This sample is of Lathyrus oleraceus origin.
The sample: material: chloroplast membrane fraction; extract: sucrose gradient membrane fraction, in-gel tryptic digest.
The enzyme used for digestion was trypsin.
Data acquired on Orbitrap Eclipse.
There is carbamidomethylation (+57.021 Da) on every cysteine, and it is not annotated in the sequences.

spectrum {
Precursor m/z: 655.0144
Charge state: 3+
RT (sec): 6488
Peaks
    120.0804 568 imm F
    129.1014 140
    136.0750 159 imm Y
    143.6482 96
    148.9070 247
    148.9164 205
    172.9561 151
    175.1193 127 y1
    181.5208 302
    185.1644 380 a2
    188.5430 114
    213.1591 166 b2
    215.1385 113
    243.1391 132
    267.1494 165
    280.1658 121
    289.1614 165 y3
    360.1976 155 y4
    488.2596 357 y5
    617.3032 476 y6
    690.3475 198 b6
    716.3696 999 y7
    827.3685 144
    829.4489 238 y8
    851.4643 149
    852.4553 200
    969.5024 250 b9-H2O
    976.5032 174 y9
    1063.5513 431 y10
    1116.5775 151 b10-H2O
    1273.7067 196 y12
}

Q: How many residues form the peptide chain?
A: It contains 18 residues.

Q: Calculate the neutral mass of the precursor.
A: It is 1962.021 Da, since (m/z − 1.00728) × 3 gives that value.

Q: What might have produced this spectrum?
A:
- LVYEANPLSFIVEQAGGR [0.99]

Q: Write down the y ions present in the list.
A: y1, y3, y4, y5, y6, y7, y8, y9, y10 and y12.

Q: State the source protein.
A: fructose-bisphosphatase (KIW84_072609, A0A9D4VLF1, Pisum sativum), residues 360 to 377.

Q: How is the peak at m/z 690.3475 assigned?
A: The ion observed at m/z 690.3475 is b6. It represents the first 6 residues (LVYEAN), charge 1+.